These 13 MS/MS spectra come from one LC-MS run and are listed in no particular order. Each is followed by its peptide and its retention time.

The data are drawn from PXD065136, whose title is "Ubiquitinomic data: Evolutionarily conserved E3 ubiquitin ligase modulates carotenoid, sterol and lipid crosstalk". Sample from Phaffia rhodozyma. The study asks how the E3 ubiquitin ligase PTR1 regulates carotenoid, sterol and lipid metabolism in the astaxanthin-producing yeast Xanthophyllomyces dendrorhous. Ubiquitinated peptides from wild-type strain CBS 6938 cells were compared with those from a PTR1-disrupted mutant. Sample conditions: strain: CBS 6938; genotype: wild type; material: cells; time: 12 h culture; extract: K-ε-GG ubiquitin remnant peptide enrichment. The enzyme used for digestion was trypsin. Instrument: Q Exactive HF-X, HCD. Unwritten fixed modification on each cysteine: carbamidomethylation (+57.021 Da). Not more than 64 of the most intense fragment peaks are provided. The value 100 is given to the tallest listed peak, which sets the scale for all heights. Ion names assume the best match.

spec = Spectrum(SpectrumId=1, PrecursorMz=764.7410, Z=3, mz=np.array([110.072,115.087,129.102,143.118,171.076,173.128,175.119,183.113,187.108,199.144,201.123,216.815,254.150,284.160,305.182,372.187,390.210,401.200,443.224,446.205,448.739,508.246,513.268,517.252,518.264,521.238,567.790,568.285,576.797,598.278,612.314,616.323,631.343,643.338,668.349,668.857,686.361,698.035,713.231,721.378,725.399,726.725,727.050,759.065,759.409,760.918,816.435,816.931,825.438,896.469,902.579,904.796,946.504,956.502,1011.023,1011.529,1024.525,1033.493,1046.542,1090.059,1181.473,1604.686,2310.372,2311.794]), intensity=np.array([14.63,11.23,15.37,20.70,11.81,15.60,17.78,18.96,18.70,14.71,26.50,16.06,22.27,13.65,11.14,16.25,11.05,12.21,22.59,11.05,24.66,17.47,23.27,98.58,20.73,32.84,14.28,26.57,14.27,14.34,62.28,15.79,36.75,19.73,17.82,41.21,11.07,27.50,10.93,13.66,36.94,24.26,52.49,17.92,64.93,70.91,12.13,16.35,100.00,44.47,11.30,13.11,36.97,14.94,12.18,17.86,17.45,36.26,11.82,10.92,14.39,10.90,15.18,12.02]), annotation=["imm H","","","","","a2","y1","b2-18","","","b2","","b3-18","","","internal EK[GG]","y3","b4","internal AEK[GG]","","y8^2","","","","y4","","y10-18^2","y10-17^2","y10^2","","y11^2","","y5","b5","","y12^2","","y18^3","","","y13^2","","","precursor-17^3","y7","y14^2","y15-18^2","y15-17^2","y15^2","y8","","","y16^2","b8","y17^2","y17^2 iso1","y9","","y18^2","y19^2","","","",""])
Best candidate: LSAEK[GG]EALLAQQHGAIQNTR
Estimated probability: 0.99
Other possibilities: none
RT (min): 52.3

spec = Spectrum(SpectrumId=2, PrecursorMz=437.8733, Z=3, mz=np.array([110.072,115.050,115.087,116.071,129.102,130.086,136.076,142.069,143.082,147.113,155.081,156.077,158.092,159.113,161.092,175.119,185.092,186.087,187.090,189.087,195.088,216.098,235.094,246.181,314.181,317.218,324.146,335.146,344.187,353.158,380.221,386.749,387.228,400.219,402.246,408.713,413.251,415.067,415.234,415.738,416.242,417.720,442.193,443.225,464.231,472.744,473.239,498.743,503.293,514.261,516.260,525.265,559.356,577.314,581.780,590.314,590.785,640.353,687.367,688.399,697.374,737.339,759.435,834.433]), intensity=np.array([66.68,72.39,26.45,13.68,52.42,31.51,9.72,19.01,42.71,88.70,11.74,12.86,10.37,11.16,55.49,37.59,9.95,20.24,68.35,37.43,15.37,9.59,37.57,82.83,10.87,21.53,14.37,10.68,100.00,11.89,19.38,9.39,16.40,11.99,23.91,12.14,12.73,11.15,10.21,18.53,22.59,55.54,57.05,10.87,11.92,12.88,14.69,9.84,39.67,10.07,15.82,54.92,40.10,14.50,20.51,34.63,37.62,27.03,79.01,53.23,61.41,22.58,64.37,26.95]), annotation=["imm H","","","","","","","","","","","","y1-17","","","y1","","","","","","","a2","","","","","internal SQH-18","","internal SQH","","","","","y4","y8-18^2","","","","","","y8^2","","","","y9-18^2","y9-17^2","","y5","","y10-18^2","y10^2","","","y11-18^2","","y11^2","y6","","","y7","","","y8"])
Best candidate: MMSQHGHTGLGR
Estimated probability: 0.99
Other possibilities: none
RT (min): 12.3

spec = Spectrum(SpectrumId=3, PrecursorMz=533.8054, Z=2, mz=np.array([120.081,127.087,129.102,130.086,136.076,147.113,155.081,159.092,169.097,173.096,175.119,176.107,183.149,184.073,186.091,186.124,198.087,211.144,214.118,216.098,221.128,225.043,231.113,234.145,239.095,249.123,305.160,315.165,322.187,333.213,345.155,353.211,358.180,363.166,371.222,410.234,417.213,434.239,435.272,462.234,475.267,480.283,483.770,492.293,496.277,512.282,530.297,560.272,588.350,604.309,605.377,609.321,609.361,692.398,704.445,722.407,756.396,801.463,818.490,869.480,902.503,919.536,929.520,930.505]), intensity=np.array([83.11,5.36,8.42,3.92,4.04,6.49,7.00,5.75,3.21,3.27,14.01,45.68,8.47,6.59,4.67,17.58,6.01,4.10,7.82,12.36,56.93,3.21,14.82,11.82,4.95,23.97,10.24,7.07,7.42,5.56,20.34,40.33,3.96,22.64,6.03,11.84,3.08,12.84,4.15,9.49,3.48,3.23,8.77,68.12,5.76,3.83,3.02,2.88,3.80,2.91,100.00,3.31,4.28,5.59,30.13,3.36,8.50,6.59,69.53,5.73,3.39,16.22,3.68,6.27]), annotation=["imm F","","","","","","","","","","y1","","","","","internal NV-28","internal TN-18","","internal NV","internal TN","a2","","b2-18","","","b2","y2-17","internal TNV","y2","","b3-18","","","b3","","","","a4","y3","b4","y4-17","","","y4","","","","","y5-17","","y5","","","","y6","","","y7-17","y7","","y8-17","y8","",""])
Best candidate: FTNVIGIFR
Estimated probability: 0.99
Other possibilities: none
RT (min): 85.6

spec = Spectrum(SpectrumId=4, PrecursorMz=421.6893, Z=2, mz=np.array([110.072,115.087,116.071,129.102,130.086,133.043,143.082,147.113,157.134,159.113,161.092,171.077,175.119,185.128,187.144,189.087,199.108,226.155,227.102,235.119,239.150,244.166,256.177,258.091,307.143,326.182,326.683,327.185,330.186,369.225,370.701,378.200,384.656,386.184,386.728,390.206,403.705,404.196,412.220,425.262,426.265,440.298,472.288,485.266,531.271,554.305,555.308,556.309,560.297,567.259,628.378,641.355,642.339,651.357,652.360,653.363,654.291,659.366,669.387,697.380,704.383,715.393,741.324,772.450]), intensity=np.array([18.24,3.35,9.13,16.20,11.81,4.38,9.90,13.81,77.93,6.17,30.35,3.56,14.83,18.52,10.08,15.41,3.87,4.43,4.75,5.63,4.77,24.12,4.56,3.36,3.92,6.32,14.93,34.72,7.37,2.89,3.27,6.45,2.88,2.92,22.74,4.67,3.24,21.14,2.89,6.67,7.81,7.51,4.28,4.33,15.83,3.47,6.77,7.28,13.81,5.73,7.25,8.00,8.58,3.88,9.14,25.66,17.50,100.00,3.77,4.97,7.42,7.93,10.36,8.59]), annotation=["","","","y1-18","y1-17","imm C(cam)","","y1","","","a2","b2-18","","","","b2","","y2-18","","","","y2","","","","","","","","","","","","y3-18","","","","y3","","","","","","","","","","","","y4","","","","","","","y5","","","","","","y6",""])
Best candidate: TSSYCPK
Estimated probability: 0.99
Other possibilities: none
Apparently also in the isolation window: AIVRPCK, charge 2, m/z 422.25; its peaks: 185.128 (b2) | 307.143 (y2) | 440.298 (b4) | 560.297 (y4) | 659.366 (y5) | 697.380 (b6) | 772.450 (y6)
RT (min): 10.1

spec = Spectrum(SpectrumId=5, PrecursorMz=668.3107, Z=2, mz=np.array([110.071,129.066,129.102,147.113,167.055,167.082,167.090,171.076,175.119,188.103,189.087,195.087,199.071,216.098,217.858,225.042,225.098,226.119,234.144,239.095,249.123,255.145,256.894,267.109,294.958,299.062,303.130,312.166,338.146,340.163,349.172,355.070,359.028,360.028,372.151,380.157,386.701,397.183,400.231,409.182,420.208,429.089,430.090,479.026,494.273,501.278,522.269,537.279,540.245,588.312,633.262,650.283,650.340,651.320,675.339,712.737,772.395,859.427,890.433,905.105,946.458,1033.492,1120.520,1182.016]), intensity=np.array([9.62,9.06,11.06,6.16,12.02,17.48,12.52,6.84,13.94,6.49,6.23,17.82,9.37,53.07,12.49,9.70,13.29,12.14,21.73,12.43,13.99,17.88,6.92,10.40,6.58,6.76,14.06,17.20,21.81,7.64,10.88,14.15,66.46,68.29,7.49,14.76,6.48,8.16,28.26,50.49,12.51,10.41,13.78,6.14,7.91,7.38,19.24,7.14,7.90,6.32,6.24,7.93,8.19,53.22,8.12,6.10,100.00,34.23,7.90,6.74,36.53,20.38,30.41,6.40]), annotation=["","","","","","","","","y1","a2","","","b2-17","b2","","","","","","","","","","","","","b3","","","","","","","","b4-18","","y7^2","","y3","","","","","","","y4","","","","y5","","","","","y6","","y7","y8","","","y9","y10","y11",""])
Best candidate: TNSSSSPSSTPQR
Estimated probability: 0.99
Other possibilities: none
RT (min): 8.3

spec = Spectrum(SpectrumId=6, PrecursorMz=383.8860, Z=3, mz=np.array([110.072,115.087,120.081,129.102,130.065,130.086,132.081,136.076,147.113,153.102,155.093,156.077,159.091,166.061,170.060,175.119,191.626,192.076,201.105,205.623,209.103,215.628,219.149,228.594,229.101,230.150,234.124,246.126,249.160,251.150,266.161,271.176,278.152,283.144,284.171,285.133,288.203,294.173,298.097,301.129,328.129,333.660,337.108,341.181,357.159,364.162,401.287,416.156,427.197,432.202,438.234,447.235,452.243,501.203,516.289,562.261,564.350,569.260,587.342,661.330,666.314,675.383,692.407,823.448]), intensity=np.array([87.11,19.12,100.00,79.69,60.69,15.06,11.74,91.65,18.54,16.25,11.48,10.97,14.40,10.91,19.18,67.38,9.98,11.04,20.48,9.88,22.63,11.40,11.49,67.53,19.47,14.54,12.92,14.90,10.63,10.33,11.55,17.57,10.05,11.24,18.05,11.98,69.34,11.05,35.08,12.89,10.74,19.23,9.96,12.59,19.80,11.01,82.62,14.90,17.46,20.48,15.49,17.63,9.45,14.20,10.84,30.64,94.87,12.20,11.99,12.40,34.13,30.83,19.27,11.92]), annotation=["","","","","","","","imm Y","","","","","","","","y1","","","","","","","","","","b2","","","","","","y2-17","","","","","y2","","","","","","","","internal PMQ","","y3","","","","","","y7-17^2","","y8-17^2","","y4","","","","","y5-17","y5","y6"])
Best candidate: TKPMQYLLR
Estimated probability: 0.99
Other possibilities: none
RT (min): 54.8

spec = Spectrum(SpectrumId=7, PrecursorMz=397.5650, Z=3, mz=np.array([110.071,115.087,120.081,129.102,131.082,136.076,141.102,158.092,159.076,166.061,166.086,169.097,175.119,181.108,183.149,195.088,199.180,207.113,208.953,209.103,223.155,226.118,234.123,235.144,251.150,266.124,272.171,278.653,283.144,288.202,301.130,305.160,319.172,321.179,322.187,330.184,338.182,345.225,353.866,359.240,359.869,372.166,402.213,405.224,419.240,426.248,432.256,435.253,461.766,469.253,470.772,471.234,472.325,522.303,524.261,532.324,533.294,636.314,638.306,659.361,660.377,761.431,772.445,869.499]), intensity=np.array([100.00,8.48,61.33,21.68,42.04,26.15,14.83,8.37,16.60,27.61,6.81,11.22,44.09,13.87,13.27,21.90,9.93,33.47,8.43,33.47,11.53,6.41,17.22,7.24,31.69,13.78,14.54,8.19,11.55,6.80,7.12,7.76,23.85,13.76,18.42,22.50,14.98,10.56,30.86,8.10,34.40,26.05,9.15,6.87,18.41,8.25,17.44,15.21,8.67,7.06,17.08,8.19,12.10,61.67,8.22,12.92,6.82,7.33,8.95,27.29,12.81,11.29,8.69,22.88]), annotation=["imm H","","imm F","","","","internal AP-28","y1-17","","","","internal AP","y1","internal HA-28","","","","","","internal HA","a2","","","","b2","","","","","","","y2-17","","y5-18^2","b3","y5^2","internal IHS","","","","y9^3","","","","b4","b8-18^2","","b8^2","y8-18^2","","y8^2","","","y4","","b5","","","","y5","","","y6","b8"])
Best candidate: IHAPIHSIFR
Estimated probability: 0.99
Other possibilities: none
RT (min): 49.3

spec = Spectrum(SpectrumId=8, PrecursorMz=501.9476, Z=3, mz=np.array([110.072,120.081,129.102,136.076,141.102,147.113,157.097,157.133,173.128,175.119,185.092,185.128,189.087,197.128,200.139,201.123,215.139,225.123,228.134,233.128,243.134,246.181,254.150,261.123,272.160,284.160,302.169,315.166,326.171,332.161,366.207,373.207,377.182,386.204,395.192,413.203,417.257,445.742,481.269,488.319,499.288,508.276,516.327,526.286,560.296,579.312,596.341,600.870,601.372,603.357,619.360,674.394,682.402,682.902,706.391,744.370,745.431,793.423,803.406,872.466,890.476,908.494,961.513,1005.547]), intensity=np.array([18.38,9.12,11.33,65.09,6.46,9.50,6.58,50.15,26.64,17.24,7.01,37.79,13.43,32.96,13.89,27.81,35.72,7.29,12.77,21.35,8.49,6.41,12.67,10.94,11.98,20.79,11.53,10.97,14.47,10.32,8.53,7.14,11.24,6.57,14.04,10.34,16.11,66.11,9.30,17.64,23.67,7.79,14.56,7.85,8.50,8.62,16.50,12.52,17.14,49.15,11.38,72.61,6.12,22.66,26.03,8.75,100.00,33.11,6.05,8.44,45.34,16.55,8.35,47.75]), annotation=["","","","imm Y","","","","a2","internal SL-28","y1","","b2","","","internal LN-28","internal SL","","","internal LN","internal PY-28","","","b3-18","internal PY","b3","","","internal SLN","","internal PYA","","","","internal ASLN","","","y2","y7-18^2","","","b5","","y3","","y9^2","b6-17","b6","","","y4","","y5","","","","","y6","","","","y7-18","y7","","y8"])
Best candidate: LASLNPYAASVK[GG]R
Estimated probability: 0.99
Other possibilities: none
RT (min): 51.9

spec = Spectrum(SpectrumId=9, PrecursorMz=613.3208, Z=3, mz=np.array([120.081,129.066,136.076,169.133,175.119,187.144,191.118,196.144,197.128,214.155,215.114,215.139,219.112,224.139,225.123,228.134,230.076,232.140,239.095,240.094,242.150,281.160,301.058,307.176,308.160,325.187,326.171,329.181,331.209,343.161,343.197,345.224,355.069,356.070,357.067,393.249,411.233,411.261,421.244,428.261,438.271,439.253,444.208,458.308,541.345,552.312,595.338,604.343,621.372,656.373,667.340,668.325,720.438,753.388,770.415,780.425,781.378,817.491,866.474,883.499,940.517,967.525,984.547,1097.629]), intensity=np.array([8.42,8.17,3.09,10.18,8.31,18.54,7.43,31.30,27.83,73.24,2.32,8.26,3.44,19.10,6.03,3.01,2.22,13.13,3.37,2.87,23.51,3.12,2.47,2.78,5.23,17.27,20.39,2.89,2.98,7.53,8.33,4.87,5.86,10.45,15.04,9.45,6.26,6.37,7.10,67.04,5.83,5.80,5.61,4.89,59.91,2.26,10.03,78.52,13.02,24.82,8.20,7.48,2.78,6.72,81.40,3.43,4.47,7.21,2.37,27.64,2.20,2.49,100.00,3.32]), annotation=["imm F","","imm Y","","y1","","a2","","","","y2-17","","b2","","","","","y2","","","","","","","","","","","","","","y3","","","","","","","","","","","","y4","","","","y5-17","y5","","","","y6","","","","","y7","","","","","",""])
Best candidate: AFQSEK[GG]DTPVYLLGR
Estimated probability: 0.99
Other possibilities: none
RT (min): 74.3

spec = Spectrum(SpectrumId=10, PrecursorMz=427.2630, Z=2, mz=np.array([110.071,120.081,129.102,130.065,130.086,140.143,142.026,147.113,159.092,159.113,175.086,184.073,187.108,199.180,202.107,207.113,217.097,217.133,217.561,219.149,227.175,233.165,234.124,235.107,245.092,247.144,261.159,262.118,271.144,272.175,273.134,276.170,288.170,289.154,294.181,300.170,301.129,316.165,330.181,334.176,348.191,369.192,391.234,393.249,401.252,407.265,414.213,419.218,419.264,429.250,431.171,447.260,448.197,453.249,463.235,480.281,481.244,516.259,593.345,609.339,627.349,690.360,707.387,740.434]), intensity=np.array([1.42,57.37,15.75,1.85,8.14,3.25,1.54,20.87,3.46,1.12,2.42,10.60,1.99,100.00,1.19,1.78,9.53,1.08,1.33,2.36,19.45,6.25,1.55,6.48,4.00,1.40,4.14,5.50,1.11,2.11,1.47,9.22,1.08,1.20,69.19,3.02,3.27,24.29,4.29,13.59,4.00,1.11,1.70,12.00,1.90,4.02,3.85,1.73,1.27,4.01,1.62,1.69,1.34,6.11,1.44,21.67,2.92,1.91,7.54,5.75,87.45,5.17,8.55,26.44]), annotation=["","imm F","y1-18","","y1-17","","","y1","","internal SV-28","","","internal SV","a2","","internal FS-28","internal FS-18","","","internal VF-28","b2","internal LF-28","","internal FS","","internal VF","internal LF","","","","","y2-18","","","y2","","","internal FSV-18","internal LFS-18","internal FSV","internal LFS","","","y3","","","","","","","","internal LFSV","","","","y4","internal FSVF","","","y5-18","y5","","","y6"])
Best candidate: LLFSVFK
Estimated probability: 0.99
Other possibilities: none
RT (min): 86.1

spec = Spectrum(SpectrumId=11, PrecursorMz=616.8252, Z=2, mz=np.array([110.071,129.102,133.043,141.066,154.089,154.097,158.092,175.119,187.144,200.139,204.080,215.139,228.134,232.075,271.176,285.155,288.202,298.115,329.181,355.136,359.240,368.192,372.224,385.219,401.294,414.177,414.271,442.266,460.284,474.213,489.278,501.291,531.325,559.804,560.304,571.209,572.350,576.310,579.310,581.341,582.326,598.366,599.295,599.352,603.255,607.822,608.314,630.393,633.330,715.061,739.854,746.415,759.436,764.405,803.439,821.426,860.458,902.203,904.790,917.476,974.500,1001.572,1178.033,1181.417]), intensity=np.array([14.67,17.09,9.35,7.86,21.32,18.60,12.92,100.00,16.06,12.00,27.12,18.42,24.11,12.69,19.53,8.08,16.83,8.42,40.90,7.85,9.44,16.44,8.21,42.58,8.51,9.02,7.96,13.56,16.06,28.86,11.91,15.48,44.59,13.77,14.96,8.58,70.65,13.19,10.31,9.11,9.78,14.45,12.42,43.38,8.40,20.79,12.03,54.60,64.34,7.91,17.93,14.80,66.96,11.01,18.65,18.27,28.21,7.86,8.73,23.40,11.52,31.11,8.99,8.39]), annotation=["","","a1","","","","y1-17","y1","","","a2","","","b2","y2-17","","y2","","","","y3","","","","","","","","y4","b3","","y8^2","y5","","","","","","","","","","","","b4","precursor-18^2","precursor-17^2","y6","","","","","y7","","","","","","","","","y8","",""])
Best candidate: CAK[GG]EVATAIR
Estimated probability: 0.99
Other possibilities: none
RT (min): 23.1

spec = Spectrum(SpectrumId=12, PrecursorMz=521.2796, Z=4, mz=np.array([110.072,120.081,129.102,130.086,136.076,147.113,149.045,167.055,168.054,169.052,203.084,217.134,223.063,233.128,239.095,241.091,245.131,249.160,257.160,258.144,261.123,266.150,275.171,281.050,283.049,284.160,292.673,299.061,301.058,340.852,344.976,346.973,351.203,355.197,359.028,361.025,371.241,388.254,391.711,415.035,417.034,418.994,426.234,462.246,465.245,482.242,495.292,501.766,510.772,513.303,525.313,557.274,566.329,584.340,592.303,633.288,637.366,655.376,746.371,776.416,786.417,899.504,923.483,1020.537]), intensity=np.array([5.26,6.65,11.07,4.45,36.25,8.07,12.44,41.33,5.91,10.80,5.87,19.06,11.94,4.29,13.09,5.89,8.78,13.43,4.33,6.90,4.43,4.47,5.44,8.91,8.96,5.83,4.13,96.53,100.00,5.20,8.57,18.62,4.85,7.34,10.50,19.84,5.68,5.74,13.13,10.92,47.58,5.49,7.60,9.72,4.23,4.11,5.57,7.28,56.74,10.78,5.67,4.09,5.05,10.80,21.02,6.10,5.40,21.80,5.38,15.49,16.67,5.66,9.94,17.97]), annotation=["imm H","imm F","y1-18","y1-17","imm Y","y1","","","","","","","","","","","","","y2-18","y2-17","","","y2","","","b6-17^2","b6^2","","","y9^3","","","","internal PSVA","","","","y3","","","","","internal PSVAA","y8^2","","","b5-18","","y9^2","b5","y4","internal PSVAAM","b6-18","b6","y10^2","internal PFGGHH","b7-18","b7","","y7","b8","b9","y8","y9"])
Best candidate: KTPSVAAMIYPFGGHHIQK
Estimated probability: 0.99
Other possibilities: none
RT (min): 71.0

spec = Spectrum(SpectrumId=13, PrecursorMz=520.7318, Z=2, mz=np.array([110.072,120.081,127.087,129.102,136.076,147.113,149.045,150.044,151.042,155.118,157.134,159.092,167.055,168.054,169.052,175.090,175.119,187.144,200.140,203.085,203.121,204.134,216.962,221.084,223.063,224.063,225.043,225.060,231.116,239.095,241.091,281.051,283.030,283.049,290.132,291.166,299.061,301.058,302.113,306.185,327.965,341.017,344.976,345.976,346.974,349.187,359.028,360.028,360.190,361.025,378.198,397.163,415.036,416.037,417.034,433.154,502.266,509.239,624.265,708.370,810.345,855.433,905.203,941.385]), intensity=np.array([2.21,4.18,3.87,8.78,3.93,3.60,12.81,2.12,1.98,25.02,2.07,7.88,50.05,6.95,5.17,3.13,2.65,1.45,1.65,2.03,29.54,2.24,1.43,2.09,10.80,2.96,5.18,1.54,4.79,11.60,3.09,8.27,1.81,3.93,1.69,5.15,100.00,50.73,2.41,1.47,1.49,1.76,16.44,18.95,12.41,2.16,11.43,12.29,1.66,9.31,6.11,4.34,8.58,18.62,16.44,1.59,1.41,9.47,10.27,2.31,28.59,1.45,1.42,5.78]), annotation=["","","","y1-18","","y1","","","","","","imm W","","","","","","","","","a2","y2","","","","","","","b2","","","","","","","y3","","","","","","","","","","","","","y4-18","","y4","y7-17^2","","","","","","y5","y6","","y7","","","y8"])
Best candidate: VMWDMSSGK
Estimated probability: 0.99
Other possibilities: none
RT (min): 56.6